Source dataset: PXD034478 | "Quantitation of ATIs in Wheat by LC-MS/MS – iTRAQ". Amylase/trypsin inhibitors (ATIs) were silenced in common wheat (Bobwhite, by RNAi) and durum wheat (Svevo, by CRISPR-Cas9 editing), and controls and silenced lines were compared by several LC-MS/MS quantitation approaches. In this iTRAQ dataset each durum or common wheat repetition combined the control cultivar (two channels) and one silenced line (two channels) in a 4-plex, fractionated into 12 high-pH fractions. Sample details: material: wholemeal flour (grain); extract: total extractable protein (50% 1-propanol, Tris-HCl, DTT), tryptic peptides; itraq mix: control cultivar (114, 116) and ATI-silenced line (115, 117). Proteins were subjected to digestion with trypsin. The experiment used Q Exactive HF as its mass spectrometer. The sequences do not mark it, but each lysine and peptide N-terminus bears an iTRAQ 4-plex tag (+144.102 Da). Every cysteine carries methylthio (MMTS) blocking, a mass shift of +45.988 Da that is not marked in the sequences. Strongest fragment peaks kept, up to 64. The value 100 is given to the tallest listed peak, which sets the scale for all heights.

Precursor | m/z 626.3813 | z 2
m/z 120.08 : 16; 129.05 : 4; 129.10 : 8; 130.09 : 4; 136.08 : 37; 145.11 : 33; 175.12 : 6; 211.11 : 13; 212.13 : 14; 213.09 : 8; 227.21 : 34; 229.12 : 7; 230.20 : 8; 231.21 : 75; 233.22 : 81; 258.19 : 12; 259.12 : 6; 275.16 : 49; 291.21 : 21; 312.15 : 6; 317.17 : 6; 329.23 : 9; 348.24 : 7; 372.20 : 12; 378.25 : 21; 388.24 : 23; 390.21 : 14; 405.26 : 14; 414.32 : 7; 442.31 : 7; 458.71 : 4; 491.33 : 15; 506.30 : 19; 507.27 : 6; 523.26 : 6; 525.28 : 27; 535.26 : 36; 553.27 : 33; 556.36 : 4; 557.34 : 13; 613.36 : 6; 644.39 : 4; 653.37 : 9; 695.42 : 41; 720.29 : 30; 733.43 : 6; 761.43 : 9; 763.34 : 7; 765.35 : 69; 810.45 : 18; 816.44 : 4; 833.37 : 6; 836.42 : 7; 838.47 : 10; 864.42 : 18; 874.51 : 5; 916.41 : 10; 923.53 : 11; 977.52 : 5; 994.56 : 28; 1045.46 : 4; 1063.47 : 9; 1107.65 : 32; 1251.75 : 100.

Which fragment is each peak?
F immonium	120.08
intact tag	145.11
a1	230.20
b1	258.19
y1	291.21
b2	329.23
y2	378.25
a3	414.32
b3	442.31
y3	491.33
b4	557.34
y5	695.42
a6	733.43
b6	761.43
y6	810.45
b7	874.51
y7	923.53
y8	994.56
prec	1251.75

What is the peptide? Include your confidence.
LALDGFLSK, 99%

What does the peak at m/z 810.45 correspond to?
That's y6 at m/z 810.45, in other words the last 6 residues (DGFLSK), charge 1+.

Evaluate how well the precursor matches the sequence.
The error is +0.2 ppm relative to the theoretical m/z of 626.3812.

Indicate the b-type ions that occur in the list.
b1, b2, b3, b4, b6 and b7.

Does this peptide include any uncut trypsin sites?
Missed sites: 0.